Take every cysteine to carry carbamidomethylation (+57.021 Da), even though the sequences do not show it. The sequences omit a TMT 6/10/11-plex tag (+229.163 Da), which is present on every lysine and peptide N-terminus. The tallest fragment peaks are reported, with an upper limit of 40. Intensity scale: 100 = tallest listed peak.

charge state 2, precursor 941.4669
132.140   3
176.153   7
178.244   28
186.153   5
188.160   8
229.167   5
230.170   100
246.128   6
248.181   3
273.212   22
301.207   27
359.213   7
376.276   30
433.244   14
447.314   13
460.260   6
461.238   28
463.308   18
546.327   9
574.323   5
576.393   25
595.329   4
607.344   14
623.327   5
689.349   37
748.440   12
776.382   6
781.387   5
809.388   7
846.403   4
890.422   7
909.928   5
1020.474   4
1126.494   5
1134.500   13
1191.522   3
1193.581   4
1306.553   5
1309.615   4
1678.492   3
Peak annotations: y1+ +K = 376.276 | y2+ +S = 463.308 | y3+ +L = 576.393 | y5+ +GD = 748.440 | y9+ = 1193.581 | b1+ +A = 301.207 | b2+ +C = 461.238 | b3+ +I = 574.323 | b4+ +D = 689.349 | b5+ +S = 776.382 | b6+ +N = 890.422 | b8+ +ED = 1134.500 | b9+ +G = 1191.522 | b10+ +D = 1306.553 | a1+ = 273.212 | a2+ = 433.244 | a3+ = 546.327 | cleaved tag = 230.170
Proposed sequence: ACIDSNEDGDLSK (near certain)
PTMs: only the fixed ones; Monoisotopic mass: 1880.9192 Da; Precursor mass error: +0.1 ppm; Cleavages seen: 11 of 12; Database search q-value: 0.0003; Observed mass: 1880.919 Da

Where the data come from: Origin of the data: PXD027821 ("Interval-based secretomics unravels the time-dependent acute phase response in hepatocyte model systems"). Sample organism: Homo sapiens. Experimental condition: material: secretome (cell culture supernatant). Protease for the digest: trypsin. These spectra were measured on Q Exactive.